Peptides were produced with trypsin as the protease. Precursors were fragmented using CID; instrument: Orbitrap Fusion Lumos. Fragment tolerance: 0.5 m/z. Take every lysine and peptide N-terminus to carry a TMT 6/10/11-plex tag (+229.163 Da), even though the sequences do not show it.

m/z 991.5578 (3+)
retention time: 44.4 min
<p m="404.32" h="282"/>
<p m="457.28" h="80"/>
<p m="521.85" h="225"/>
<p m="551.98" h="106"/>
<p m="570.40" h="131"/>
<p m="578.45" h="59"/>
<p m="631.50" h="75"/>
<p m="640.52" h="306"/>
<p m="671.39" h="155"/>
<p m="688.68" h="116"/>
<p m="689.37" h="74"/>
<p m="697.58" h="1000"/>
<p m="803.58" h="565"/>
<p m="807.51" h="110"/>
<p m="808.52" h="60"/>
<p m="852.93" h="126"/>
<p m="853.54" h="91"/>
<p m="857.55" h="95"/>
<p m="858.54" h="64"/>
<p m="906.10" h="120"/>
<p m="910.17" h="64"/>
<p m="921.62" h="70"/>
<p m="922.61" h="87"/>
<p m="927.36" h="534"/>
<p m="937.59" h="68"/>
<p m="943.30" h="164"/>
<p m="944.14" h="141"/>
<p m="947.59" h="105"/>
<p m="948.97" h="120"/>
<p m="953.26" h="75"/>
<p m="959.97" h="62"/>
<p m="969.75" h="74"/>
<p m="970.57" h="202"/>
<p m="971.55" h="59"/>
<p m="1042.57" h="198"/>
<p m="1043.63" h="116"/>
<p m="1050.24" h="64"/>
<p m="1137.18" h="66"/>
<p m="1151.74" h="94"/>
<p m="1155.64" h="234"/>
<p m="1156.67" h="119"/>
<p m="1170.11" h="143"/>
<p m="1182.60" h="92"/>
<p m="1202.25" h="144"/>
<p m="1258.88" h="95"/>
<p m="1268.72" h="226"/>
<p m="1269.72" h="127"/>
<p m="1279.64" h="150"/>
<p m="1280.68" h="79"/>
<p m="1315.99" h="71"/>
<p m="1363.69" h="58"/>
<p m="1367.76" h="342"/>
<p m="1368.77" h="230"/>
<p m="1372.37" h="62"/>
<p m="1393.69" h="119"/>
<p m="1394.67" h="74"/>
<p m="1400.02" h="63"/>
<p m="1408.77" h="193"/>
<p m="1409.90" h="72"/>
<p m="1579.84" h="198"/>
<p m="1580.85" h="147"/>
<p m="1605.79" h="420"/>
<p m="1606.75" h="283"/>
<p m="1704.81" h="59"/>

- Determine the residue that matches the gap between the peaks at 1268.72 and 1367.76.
  The observed gap, 99.04, agrees with the residue mass of valine (V), 99.07.

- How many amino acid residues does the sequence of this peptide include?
  The peptide has 22 residues.

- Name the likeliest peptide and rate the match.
  1. NLLTWQGLIVPDNPPYDKGAFR 99%

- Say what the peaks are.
  - y5(2+), 404.32
- b2, 457.28
- b7(2+), 521.85
- b3, 570.40
- b8(2+), 578.45
- y9(2+), 640.52
- b4, 671.39
- y10(2+), 697.58
- y12(2+), 803.58
- y5, 807.51
- y5+i, 808.52
- y13(2+), 852.93
- b5, 857.55
- b5+i, 858.54
- y6, 922.61
- b7, 1042.57
- b7+i, 1043.63
- y18(2+), 1151.74
- b8, 1155.64
- b8+i, 1156.67
- y8, 1182.60
- y19(2+), 1202.25
- y20(2+), 1258.88
- b9, 1268.72
- b9+i, 1269.72
- y9, 1279.64
- y9+i, 1280.68
- b10, 1367.76
- b10+i, 1368.77
- y10, 1393.69
- y10+i, 1394.67
- b21(2+), 1400.02
- b12, 1579.84
- b12+i, 1580.85
- y12, 1605.79
- y12+i, 1606.75
- y13, 1704.81

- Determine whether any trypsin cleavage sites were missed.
  Yes: after K18 (1 in all).